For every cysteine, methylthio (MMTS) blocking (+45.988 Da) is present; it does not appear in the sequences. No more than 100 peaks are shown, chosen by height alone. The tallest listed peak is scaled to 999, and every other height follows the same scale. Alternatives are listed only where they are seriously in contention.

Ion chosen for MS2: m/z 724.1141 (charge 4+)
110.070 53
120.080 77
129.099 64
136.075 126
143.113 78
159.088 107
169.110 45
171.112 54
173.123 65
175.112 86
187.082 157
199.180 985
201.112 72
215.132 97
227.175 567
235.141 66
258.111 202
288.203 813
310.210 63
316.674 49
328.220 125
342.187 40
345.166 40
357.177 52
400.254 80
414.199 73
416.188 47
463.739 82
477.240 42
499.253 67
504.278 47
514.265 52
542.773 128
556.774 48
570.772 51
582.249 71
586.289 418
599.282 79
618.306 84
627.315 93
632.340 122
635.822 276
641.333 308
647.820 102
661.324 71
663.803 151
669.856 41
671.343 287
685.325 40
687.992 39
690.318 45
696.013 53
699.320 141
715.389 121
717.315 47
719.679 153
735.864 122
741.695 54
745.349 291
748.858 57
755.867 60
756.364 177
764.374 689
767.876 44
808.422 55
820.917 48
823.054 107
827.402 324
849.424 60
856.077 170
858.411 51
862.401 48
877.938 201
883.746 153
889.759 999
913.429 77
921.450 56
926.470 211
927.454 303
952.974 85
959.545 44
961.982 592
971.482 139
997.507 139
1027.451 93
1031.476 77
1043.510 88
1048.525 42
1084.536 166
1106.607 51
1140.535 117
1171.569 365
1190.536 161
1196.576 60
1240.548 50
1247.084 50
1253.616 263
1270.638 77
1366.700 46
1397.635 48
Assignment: ILTVEDHYPAGGIGEAVSSAVADHTDIR
Conf.: very strong, 99%
PTMs: none | Calculated mass: 2892.4254 Da | Share of listed intensity explained: 71% | Bonds covered: 23 of 27 | Protein match: transketolase (HPBE_LOCUS24200, A0A183GND1) | Position in protein: 525-552 | Organism: Heligmosomoides polygyrus | Precursor neutral mass: 2892.427 Da | Order not shown by the fragments: E5-D6, P9-A10, T25-D26, I27-R28
Marked peaks: 288.203: y(2) | 504.278: y(4) | 641.333: y(5) | 756.364: y(6) | 827.402: y(7) | 414.199: y(7)++ | 926.470: y(8) | 463.739: y(8)++ | 997.507: y(9) | 499.253: y(9)++ | 1084.536: y(10) | 542.773: y(10)++ | 1171.569: y(11) | 586.289: y(11)++ | 1270.638: y(12) | 635.822: y(12)++ | 671.343: y(13)++ | 735.864: y(14)++ | 764.374: y(15)++ | 820.917: y(16)++ | 849.424: y(17)++ | 877.938: y(18)++ | 961.982: y(20)++ | 1043.510: y(21)++ | 696.013: y(21)+++ | 741.695: y(22)+++ | 823.054: y(24)+++ | 856.077: y(25)+++ | 889.759: y(26)+++ | 927.454: y(27)+++ | 227.175: b(2) | 328.220: b(3) | 808.422: b(7) | 971.482: b(8) | 1253.616: b(12) | 627.315: b(12)++ | 1366.700: b(13) | 755.867: y(15)-NH3++ | 952.974: y(20)-H2O++ | 310.210: b(3)-H2O | 477.240: b(8)-H2O++ | 618.306: b(12)-H2O++ | 767.876: b(15)-H2O++ | 199.180: a(2) | 171.112: internal GI | 357.177: internal GIGE | 110.070: Imm-H | 136.075: Imm-Y

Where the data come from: Sampled organism(s): Heligmosomoides polygyrus bakeri. The sample: material: excretory-secretory products; time: L4 stage (6 days post infection). The protease used was trypsin. MS/MS acquired on LTQ Orbitrap Elite.